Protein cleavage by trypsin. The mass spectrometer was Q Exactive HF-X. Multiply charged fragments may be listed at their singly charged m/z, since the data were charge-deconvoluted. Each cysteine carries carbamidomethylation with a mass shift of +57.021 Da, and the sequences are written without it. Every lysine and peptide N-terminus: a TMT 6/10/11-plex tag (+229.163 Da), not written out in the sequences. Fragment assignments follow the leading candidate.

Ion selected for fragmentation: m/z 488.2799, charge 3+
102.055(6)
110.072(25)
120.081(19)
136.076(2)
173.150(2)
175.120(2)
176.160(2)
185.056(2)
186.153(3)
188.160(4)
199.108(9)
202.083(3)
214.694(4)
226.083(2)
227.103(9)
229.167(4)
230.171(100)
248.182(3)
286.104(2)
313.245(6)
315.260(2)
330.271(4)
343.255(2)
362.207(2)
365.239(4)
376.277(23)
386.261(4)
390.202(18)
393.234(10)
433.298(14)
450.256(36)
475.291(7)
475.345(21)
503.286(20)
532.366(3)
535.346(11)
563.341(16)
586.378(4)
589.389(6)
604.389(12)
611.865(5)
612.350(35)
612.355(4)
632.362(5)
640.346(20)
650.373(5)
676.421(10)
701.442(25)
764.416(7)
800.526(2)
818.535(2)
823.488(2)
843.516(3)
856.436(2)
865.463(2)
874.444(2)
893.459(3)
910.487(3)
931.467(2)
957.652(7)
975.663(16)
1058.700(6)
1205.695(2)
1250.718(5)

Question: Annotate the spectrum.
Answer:
  376.277 y1
  433.298 y2
  532.366 y3
  589.389 y4
  676.421 y5
  823.488 y6
  390.202 b1
  503.286 b2
  640.346 b3
  874.444 b5
  931.467 b6
  856.436 b5-H2O
  362.207 a1
  475.291 a2
  612.350 a3
  110.072 immonium H
  120.081 immonium F
  230.171 cleaved tag

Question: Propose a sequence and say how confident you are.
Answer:
- CLHFSGVGK (0.99)

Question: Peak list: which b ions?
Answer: b1, b2, b3, b5 and b6.

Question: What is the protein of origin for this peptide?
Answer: RCC1-like G exchanging factor-like protein (RCC1L, Q96I51), residues 329 to 337.

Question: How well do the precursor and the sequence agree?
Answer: Calc. m/z 488.2795, error +0.7 ppm.

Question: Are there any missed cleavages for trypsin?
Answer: Zero missed sites.